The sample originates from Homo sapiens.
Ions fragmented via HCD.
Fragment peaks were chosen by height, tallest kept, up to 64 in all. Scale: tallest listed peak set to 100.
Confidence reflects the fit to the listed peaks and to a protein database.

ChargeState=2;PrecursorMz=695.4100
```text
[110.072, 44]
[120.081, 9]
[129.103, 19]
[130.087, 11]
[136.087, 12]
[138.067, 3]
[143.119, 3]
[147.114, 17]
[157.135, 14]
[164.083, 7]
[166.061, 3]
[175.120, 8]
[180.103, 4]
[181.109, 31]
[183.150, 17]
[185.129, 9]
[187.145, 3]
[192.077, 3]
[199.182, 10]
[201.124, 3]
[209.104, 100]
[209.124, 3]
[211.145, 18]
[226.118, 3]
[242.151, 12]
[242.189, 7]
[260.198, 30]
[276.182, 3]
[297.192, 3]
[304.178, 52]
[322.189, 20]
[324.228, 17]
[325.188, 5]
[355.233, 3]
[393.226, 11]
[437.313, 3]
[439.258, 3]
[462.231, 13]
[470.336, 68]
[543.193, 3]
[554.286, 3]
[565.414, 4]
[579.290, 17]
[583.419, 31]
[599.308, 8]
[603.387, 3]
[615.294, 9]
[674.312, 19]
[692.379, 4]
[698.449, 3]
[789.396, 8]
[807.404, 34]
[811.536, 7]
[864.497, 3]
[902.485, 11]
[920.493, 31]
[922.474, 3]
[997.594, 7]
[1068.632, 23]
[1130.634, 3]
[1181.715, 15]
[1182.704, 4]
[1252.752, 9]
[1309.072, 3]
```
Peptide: HAIAGELDLPILK, 99%
Mods: none | Molecular formula: C64H108N16O18 | Explained intensity: 81% | Bond coverage: 10 of 12 | From protein: Nuclear valosin-containing protein-like (NVL, O15381) | Species: Homo sapiens | Neutral mass: 1388.805 Da | Residues the ladder does not order: G5-E6, P10-I11
Annotation:
110.07  H immonium
129.10  y1-H2O
130.09  y1-NH3
147.11  y1
157.14  internal-AI-CO
181.11  a2
183.15  internal-LP-CO
185.13  internal-AI
209.10  b2
211.15  internal-LP
242.15  internal-IAG
242.19  y2-H2O
260.20  y2
304.18  b3-H2O
322.19  b3
324.23  internal-LPI
393.23  b4
437.31  internal-LPIL
439.26  internal-LDLP
470.34  y4
579.29  b6
583.42  y5
692.38  b7
698.45  y6
789.40  b8-H2O
807.40  b8
811.54  y7
902.49  b9-H2O
920.49  b9
997.59  y9
1068.63  y10
1130.63  b11
1181.72  y11
1252.75  y12